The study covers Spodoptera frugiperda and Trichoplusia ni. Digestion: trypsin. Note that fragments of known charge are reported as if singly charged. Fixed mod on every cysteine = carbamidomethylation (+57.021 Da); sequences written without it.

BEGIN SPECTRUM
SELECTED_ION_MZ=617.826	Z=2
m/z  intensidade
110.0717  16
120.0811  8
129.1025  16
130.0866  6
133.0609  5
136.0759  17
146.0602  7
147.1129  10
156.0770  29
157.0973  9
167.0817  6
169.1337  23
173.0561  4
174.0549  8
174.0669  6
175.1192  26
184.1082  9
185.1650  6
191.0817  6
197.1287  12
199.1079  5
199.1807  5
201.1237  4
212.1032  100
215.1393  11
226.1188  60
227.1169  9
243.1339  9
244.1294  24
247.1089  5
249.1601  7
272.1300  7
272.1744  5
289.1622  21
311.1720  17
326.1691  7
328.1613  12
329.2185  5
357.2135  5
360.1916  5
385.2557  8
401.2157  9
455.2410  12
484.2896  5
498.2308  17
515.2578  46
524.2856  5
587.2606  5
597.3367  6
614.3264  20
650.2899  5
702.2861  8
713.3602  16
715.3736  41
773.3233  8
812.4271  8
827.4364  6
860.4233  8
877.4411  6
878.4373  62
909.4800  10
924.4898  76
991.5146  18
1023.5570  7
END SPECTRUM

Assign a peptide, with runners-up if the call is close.
GSVIYTVPENR (99%)

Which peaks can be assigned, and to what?
175.1192 = y1, 289.1622 = y2, 515.2578 = y4, 614.3264 = y5, 715.3736 = y6, 878.4373 = y7, 991.5146 = y8, 244.1294 = b3, 357.2135 = b4, 498.2308 = y4-NH3, 860.4233 = y7-H2O, 226.1188 = b3-H2O, 329.2185 = a4, 326.1691 = int. VPE, 136.0759 = immonium Y